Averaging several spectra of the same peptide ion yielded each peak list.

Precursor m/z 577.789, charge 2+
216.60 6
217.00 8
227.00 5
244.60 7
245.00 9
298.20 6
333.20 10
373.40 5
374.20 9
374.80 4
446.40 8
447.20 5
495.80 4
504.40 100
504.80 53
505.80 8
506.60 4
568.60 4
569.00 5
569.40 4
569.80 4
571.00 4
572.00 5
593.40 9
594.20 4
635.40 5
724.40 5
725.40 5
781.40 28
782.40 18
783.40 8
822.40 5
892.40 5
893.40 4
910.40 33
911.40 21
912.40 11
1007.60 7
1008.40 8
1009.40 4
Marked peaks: 333.20 -> y2+, 446.40 -> y3+, 593.40 -> y4+, 724.40 -> y5+, 781.40 -> y6+, 910.40 -> y7+, 1007.60 -> y8+, 504.40 -> y8++, 245.00 -> b2+, 374.20 -> b3+, 822.40 -> b7+, 1008.40 -> b8+, 892.40 -> y7-H2O+, 227.00 -> b2-H2O+, 217.00 -> a2+, 782.40 -> y6+ isotope, 911.40 -> y7+ isotope, 1009.40 -> b8+ isotope
Match: FPEGMFLWK
Reliability: confident
Formula: C58H79N11O12S; Theoretical neutral mass: 1153.5630 Da; Matched intensity: 63%; Backbone bonds with an ion: 8 of 8; Residues the ladder does not order: none

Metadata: In terms of species, the sample is from Danio rerio. Fragmentation used: CID. Fragment masses are of low resolution, good to about 0.5 m/z.